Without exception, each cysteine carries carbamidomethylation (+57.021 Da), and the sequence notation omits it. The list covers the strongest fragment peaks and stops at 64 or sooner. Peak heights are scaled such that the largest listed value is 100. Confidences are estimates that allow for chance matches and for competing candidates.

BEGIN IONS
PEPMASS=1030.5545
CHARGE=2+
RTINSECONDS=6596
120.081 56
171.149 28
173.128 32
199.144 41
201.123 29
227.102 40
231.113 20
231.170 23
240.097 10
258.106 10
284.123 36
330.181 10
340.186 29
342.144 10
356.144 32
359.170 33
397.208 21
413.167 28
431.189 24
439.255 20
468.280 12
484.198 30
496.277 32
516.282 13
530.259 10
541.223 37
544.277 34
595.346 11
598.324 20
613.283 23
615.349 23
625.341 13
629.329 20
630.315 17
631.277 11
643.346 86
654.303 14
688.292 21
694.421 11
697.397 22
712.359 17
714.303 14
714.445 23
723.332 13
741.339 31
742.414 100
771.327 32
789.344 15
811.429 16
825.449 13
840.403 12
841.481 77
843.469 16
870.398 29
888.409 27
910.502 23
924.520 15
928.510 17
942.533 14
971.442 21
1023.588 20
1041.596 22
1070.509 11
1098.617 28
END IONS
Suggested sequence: VVFGPELVSLGPEEQFTVL
ID confidence: 0.90
Calculated mass: 2059.0878 Da
Mass error: +3.2 ppm
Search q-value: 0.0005
Source protein: Major vault protein (MVP, Q14764)
Species: Homo sapiens
Neutral mass: 2059.094 Da
Termini: one end was not made by the enzyme
Fragment matches: 120.081 -> F immonium | 171.149 -> a_2 | 199.144 -> b_2 | 231.170 -> y_2 | 284.123 -> internal GPE | 340.186 -> internal PEL | 356.144 -> internal PEE | 397.208 -> internal GPEL | 413.167 -> internal GPEE | 431.189 -> internal FGPE | 439.255 -> internal PELV | 629.329 -> b_6 | 742.414 -> b_7 | 841.481 -> b_8 | 910.502 -> b_9-H2O | 928.510 -> b_9 | 1023.588 -> b_10-H2O | 1041.596 -> b_10 | 1098.617 -> b_11

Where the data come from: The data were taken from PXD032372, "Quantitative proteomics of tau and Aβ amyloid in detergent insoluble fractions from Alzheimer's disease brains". Sample from Homo sapiens. Sample details: material: frontal cortex; clinical group: Alzheimer's disease. Digest: trypsin. Fragmentation was carried out by HCD, with Orbitrap Eclipse as the instrument.